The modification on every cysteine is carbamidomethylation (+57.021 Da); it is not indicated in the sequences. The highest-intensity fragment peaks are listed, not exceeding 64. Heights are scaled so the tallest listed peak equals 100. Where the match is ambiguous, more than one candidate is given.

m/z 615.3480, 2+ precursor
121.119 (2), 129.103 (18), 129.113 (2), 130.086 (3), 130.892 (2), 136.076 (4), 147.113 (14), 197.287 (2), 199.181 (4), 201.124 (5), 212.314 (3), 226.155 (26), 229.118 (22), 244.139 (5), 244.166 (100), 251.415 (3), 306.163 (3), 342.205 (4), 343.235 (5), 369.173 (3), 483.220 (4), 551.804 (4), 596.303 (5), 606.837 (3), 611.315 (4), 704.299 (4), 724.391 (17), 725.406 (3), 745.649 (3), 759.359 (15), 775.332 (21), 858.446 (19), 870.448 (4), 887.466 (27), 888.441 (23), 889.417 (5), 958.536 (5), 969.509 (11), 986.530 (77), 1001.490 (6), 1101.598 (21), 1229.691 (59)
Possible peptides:
1. KPEQQLYVPK - 0.99
Mods: none; Formula: C57H92N14O16; Theoretical neutral mass: 1228.6816 Da; Precursor mass error: -0.1 ppm; Cleavages seen: 7 of 9; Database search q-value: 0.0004; Protein match: Telomerase-binding protein EST1A isoform X1 (LOC113506987, A0A7E5WZL5); Stretches of unproven order: E3-Q5
Explained peaks:
mz,ion
244.166,y(2)
986.530,b(8)
1229.691,precursor
887.466,b(7)
226.155,b(2)
1101.598,y(9)
129.103,y(1)-18
724.391,b(6)
147.113,y(1)
969.509,b(8)-17
596.303,int PEQQL
958.536,a(8)
343.235,y(3)
870.448,b(7)-17
483.220,int PEQQ
136.076,immonium Y
611.315,b(5)
130.086,y(1)-17
606.837,precursor-17(2+)
306.163,b(5)(2+)

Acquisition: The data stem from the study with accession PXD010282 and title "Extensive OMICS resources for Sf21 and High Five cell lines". Species in the dataset: Spodoptera frugiperda and Trichoplusia ni. Experimental condition: strain: High Five; material: cells; extract: tryptic peptides, high pH reversed-phase prefractionated; method: MaxQuant Andromeda peak list, HCD FTMS. Proteins were proteolysed with trypsin. Note that fragments of known charge are reported as if singly charged.